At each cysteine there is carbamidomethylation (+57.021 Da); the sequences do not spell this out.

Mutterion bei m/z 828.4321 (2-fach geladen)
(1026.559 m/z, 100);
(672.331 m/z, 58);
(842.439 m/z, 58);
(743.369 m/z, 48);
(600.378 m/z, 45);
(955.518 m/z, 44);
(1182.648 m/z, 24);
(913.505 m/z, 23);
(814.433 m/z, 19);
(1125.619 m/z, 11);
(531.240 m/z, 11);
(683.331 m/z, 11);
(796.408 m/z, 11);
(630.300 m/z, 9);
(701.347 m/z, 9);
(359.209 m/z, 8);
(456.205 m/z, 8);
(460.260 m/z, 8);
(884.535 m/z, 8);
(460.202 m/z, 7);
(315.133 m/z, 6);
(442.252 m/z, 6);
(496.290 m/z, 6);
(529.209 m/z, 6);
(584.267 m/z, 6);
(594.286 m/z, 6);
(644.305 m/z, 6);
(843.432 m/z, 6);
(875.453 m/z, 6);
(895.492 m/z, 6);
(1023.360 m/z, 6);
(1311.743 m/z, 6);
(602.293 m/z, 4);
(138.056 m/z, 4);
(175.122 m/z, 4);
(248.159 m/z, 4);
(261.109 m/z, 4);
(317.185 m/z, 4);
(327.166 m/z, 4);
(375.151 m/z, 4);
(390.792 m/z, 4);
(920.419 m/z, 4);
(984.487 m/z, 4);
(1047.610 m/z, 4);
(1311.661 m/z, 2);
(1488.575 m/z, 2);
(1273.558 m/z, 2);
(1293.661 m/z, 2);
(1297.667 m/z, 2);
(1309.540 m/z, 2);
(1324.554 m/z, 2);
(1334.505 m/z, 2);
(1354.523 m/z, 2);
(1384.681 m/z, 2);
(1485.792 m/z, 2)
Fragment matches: 175.12 y1, 359.21 y3, 460.26 y4, 672.33 y6, 743.37 y7, 842.44 y8, 955.52 y9, 1026.56 y10, 1125.62 y11, 1182.65 y12, 531.24 b6, 630.30 b7, 701.35 b8, 814.43 b9, 913.51 b10, 1297.67 b14, 1384.68 b15, 1293.66 y13-H2O, 327.17 b4-H2O, 456.21 b5-H2O, 683.33 b8-H2O, 796.41 b9-H2O, 895.49 b10-H2O, 375.15 ASSE internal
First choice: VASSEGVALVAPDTSPR, probability 0.99
PTMs: none | Calculated mass: 1654.8526 Da | Mass error: -1.8 ppm | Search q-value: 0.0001 | Source protein: S-formylglutathione hydrolase (CEY00_Acc23134, A0A2R6Q4H7) | Taxon: Actinidia chinensis | Observed mass: 1654.850 Da | Residues whose order the peaks leave open: V1-E5, P12-D13

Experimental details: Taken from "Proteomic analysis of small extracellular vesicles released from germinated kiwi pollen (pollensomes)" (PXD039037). Derived from Actinidia chinensis. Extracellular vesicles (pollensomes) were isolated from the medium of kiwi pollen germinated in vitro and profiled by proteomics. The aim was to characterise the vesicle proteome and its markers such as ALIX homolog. Sample conditions: material: extracellular vesicles from pollen; treatment: germinated pollen; medium: germination medium (10% sucrose, boric acid, calcium nitrate). Digest: trypsin. Mass spectrometer: TripleTOF 6600.